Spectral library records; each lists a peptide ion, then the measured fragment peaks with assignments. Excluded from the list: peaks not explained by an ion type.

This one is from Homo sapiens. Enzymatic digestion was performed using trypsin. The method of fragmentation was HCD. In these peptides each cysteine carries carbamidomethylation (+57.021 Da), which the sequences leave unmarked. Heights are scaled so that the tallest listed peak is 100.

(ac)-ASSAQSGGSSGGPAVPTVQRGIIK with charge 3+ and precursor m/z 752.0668
101.072	11	imm. Q
114.055	6	b1
129.102	6	y1-H2O
130.087	5	y1-NH3
147.112	17	y1
183.077	6	b2-H2O
199.181	6	II-CO internal
200.102	6	AQ internal
201.088	6	b2
216.099	5	QS internal
227.175	8	II internal
260.197	15	y2
270.108	62	b3-H2O
288.119	21	b3
341.145	68	b4-H2O
359.157	32	b4
506.321	53	y9 2+
574.246	13	b6
639.900	14	y12 2+
696.912	14	y14 2+
740.432	15	y15 2+
783.949	14	y16 2+
784.451	15	y16 2+ isotope
812.466	24	y17 2+
840.975	59	y18 2+
875.982	6	y19-NH3 2+
884.497	98	y19 2+
940.009	36	y20-NH3 2+
948.523	31	y20 2+
984.034	8	y21 2+
1011.633	100	y9
Estimated probability: 99%

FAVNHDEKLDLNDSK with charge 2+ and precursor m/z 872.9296
219.113	4	b2
234.145	23	y2
349.172	4	y3
463.216	6	y4
569.289	3	b5
576.298	21	y5
657.314	3	y11 2+
684.310	15	b6
691.331	4	y6
714.344	15	y12 2+
714.845	16	y12 2+ isotope
756.363	13	b13 2+
763.879	14	y13 2+
799.888	10	b14 2+
863.929	39	prec-H2O 2+
864.422	100	prec-NH3 2+
932.501	5	y8
1061.552	10	y9
1169.567	12	b10
1282.655	5	b11
1511.714	11	b13
Estimated probability: 99%

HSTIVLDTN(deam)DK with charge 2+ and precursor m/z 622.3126
110.072	19	imm. H
129.102	3	y1-H2O
147.113	4	y1
225.099	33	b2
262.142	3	y2
478.217	25	y4
613.311	100	prec-H2O 2+
766.412	6	b7
805.394	7	y7
982.492	5	b9
1019.524	30	y9
1106.565	23	y10
Estimated probability: 99%